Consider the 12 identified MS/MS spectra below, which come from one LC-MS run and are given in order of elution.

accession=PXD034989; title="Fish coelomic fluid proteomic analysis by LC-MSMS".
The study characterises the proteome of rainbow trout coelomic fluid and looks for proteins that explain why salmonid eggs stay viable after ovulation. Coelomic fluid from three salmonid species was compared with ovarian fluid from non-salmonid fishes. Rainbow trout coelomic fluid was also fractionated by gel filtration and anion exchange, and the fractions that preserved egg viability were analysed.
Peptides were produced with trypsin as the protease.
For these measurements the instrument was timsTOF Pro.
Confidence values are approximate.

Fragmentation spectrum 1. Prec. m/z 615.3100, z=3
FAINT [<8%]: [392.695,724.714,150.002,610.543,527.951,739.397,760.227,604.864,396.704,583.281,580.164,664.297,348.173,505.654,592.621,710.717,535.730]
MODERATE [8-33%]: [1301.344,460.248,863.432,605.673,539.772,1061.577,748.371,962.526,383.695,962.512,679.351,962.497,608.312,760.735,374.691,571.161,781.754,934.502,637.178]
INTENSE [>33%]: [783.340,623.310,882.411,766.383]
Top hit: KAEHAAASPVVC(+57.02)YVADR (high, 99%)
Ion assignments:
374.691  b8-H2O++
383.695  b8++
460.248  y4
539.772  y9++
583.281  y10++
608.312  b6
623.310  y5
679.351  b7
748.371  b8-H2O
766.383  b8
783.340  y6
863.432  b9
882.411  y7
934.502  a10
962.512  b10
1061.577  b11

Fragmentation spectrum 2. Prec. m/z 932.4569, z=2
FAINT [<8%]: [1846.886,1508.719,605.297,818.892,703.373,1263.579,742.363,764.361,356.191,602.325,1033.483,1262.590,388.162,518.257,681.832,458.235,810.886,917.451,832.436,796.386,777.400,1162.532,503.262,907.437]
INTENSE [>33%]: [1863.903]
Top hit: GAVQFVTQYQHSNTQR (high, 99%)
Ion assignments:
356.191  b4
503.262  b5
602.325  b6
605.297  y5
703.373  b7
742.363  y6
818.892  y13++
1033.483  y8
1262.590  y10
1508.719  y12
1863.903  p

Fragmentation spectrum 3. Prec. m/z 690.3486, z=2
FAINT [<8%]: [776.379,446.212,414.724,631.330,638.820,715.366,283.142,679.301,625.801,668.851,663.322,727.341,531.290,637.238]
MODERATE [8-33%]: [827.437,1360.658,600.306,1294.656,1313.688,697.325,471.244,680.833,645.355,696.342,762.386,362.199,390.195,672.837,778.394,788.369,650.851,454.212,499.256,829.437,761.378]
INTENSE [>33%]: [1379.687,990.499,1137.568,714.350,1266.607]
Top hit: IEFYLNTHNTK (high, 99%)
Ion assignments:
362.199  y3
390.195  b3
499.256  y4
600.306  y5
696.342  y6-H2O
697.325  y6-NH3
714.350  y6
762.386  b6-H2O
827.437  y7
990.499  y8
1137.568  y9
1266.607  y10
1379.687  p

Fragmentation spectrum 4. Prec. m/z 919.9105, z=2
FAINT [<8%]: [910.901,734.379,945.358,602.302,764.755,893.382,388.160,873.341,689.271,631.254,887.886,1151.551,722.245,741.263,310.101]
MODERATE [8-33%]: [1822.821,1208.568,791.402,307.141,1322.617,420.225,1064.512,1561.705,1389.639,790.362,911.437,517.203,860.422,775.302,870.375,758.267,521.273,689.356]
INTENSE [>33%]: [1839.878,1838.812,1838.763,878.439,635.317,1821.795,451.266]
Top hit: VC(+57.02)QENGSWSGVNTIC(+57.02)K (high, 99%)
Ion assignments:
307.141  y2
388.160  b3
420.225  y3
517.203  b4
521.273  y4
631.254  b5
635.317  y5
734.379  y6
758.267  b7-NH3
775.302  b7
790.362  y14++
791.402  y7
860.422  y8-H2O
870.375  y15++
878.439  y8
910.901  p-H2O++
1064.512  y9
1151.551  y10
1208.568  y11
1322.617  y12
1561.705  y14-H2O
1838.812  p

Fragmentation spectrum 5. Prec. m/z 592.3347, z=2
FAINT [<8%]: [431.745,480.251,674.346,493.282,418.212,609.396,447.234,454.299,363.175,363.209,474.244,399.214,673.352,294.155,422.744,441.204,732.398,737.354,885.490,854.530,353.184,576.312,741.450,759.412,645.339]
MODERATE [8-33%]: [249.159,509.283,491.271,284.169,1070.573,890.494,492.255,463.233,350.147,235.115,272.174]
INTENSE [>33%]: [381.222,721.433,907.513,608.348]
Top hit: LYWLVQPHK (high, 99%)
Ion assignments:
249.159  a2
284.169  y2
350.147  int YW
363.175  int QPH
381.222  y3
463.233  b3
491.271  y4-H2O
492.255  y4-NH3
509.283  y4
576.312  b4
608.348  y5
721.433  y6
890.494  y7-NH3
907.513  y7
1070.573  y8

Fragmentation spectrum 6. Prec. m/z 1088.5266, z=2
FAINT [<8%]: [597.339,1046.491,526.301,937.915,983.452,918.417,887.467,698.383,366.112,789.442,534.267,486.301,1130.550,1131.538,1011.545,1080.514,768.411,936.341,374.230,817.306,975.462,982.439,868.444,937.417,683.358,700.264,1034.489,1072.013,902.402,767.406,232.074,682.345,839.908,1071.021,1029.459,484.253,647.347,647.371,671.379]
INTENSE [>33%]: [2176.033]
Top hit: VLQQGATSTC(+57.02)PEDAAIC(+57.02)AVGK (fairly high, 90%)
Ion assignments:
526.301  b5
534.267  y5
597.339  b6
647.347  y6
698.383  b7
767.406  b8-H2O
789.442  y8
868.444  b9-H2O
918.417  y18++
982.439  y19++
1029.459  b10-NH3
1046.491  b10
1130.550  y11
2176.033  p

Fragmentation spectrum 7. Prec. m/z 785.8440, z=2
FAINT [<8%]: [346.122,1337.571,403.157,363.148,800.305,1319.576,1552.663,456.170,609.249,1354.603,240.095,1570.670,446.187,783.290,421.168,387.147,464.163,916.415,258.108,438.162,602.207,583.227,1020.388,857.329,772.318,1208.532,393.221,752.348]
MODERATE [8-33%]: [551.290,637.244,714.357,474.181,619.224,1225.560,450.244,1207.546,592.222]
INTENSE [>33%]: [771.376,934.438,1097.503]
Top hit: SEEQYYGYTGAFR (high, 99%)
Ion assignments:
240.095  int EQ-H2O
258.108  int EQ
346.122  b3
387.147  int EEQ
393.221  y3
403.157  int EQY-H2O
421.168  int EQY
446.187  a4
450.244  y4
456.170  b4-H2O
474.181  b4
551.290  y5
609.249  a5
637.244  b5
714.357  y6
771.376  y7
800.305  b6
857.329  b7
934.438  y8
1020.388  b8
1097.503  y9
1207.546  y10-H2O
1208.532  y10-NH3
1225.560  y10
1337.571  y11-NH3
1354.603  y11
1570.670  p

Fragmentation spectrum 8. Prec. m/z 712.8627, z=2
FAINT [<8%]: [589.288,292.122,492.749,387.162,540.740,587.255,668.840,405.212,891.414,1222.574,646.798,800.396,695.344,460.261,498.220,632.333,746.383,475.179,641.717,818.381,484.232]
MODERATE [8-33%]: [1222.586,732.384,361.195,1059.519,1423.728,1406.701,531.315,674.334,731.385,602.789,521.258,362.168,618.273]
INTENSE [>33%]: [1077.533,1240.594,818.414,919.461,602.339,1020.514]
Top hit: ALYGTTSEAAVWR (high, 99%)
Ion assignments:
361.195  y2
405.212  b4
460.261  y3
589.288  b6-H2O
602.339  y5
731.385  y6
800.396  y7-H2O
818.414  y7
919.461  y8
1020.514  y9
1059.519  y10-H2O
1077.533  y10
1222.586  y11-H2O
1240.594  y11

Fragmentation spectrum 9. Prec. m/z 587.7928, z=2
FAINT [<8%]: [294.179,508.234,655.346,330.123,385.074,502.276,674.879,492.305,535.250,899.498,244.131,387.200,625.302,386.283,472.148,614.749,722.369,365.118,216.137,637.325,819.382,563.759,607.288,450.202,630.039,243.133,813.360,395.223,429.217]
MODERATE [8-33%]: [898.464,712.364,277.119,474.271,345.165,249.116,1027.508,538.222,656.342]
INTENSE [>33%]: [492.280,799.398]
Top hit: FEVSGYPTFK (high, 99%)
Ion assignments:
244.131  int VSG
277.119  b2
294.179  y2
395.223  y3
474.271  y4-H2O
492.280  y4
637.325  y5-H2O
655.346  y5
712.364  y6
799.398  y7
898.464  y8
1027.508  y9

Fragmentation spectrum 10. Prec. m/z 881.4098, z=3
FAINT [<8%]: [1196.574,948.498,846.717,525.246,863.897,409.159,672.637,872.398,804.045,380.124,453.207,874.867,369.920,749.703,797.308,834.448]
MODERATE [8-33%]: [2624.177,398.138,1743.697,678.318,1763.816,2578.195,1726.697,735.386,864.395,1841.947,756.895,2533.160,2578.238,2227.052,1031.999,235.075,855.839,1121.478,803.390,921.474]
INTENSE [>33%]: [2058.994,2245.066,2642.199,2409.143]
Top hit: M(+15.99)SYWGC(+57.02)DLTHWIQGGVHQHSVK (fairly high, 90%)
Ion assignments:
235.075  b2
380.124  b3-H2O
398.138  b3
735.386  y6
756.895  y13++
834.448  y7
921.474  y16++
948.498  y9
1841.947  y16
2058.994  y18
2227.052  y19-H2O
2245.066  y19
2642.199  p

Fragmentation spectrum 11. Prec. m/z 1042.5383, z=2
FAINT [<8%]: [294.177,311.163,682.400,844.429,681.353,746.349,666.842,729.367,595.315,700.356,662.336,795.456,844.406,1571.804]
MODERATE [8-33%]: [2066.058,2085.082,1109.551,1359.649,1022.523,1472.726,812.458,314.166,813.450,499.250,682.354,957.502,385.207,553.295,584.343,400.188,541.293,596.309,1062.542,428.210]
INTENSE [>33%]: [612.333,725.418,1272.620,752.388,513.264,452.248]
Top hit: AIEAQVLSYSGNVAQTGTFK (high, 99%)
Ion assignments:
294.177  y2
314.166  b3
385.207  b4
428.210  int EAQV
452.248  y4
513.264  b5
553.295  y5
612.333  b6
681.353  y6
725.418  b7
752.388  y7
812.458  b8
957.502  b9-H2O
1022.523  y10
1062.542  b10
1109.551  y11
1272.620  y12
1359.649  y13
1472.726  y14
1571.804  y15

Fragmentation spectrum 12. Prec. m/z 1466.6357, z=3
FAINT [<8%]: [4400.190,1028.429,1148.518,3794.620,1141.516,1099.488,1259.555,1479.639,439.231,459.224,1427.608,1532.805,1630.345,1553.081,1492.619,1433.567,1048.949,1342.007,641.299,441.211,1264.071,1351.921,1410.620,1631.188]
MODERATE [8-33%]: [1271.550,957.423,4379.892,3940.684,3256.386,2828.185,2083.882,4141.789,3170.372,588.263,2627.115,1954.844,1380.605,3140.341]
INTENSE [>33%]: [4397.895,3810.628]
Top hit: (-17.03)-QFSLEPDNNISGGVEGEDC(+57.02)AVLESNTHAWSDVPC(+57.02)NFTYR (fairly high, 90%)
Ion assignments:
439.231  y3
441.211  b4-H2O
459.224  b4
588.263  b5
957.423  y7
1028.429  b9
1141.516  b10
1148.518  y19++
1264.071  y21++
1380.605  y37+++
1427.608  y11-NH3
1954.844  y16
2083.882  y17
2627.115  b25-H2O
2828.185  y24
3140.341  b29
3170.372  y28
3794.620  b35-H2O
3810.628  y34
4397.895  p